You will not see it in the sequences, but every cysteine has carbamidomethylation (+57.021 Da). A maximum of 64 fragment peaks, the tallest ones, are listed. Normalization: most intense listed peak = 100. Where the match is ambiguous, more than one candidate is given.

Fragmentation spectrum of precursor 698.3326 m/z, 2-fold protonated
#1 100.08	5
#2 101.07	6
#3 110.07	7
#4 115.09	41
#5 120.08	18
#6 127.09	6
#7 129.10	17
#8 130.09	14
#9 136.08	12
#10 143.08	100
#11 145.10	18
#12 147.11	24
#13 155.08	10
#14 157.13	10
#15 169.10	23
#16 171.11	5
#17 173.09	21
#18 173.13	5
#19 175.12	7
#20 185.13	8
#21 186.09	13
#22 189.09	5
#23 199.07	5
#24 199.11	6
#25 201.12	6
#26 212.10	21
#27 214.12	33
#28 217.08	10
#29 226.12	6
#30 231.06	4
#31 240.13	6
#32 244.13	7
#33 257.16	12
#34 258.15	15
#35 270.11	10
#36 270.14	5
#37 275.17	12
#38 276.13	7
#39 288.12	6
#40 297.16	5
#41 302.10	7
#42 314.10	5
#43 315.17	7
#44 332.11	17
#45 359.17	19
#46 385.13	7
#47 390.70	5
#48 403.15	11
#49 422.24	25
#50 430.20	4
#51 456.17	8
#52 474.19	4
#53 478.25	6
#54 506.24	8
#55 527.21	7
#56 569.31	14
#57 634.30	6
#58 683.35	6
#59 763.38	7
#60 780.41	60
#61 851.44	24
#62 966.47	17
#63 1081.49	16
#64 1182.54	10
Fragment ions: b2 143.08 | y6 780.41 | a2 115.09 | b3 214.12 | y3 422.24 | y7 851.44 | y1 147.11 | internal AP 169.10 | internal PN 212.10 | internal AT 173.09 | internal PNF 359.17 | imm. F 120.08 | internal AT-CO 145.10 | internal TDD 332.11 | y1-H2O 129.10 | y8 966.47 | y9 1081.49 | y2-NH3 258.15 | y4 569.31 | y1-NH3 130.09 | y2-H2O 257.16 | y2 275.17 | internal ATDD 403.15 | internal TD 217.08 | internal ATD-H2O 270.11 | internal AT-H2O 155.08 | y10 1182.54 | internal PNFF 506.24 | internal FQ 276.13 | b4 315.17 | internal AAT 244.13 | y6-NH3 763.38 | b6-H2O 527.21 | internal DDA 302.10 | internal AAT-H2O 226.12 | internal ATD 288.12 | internal PNFFQ 634.30 | y5 683.35 | imm. Q 101.07 | internal TDD-H2O 314.10 | internal TD-H2O 199.07 | y6²⁺ 390.70 | internal TD-CO 189.09 | b4-H2O 297.16 | internal DD 231.06
Likeliest peptide: AAATDDAPNFFQK
Assignment confidence: firm
Modifications: none
Molecular formula: C62H90N16O21
Precursor mass error: +2.9 ppm
Share of listed intensity explained: 85%
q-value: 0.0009
Specificity: one end was not made by the enzyme

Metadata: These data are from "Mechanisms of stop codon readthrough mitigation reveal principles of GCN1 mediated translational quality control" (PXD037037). Organisms in this study: Caenorhabditis elegans and Homo sapiens. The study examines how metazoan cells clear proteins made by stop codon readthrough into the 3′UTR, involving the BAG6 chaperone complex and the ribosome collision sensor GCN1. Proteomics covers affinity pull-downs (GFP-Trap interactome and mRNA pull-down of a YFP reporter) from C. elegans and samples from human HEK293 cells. The protein sample was treated with trypsin for digestion. Instrument: Q Exactive HF, HCD.